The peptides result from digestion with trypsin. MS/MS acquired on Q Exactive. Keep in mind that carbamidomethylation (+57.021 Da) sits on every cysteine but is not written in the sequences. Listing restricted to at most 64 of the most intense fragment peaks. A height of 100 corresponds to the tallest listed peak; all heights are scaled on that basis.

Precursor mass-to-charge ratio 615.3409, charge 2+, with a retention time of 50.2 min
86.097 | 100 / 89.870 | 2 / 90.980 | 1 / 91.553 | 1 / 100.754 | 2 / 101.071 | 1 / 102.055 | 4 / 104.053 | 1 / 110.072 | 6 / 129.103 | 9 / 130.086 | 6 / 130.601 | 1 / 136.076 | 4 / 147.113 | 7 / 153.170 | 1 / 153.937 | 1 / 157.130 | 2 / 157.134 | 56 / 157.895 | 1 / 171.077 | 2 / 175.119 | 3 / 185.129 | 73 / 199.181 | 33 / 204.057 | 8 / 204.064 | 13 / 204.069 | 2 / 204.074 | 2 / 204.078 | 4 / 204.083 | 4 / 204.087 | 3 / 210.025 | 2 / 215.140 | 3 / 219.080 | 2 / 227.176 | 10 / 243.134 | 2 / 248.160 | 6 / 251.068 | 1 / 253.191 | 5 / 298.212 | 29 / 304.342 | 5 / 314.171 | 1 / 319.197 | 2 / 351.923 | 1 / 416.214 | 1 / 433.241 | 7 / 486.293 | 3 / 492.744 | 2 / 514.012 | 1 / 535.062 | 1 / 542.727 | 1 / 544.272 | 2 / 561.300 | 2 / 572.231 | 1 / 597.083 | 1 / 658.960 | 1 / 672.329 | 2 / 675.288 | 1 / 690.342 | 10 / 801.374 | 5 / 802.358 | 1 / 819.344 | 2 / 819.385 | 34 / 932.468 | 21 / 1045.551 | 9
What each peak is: 86.10 (imm. L/I) | 101.07 (imm. Q) | 102.06 (imm. E) | 129.10 (y1-H2O) | 130.09 (y1-NH3) | 147.11 (y1) | 157.13 (a2) | 185.13 (b2) | 199.18 (int. LL-CO) | 215.14 (int. IE-CO) | 227.18 (int. LL) | 243.13 (int. IE) | 248.16 (y2) | 298.21 (b3) | 319.20 (y3) | 416.21 (y4-NH3) | 433.24 (y4) | 544.27 (y5-NH3) | 561.30 (y5) | 672.33 (y6-H2O) | 690.34 (y6) | 801.37 (y7-H2O) | 802.36 (y7-NH3) | 819.39 (y7) | 932.47 (y8) | 1045.55 (y9)
First choice: ALLIEEQNATK (confidence 99%)
Mods: none; Molecular formula: C53H92N14O19; Monoisotopic mass: 1228.6663 Da; Mass error: +0.8 ppm; Cleavages seen: 9 of 10; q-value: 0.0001; Neutral mass: 1228.667 Da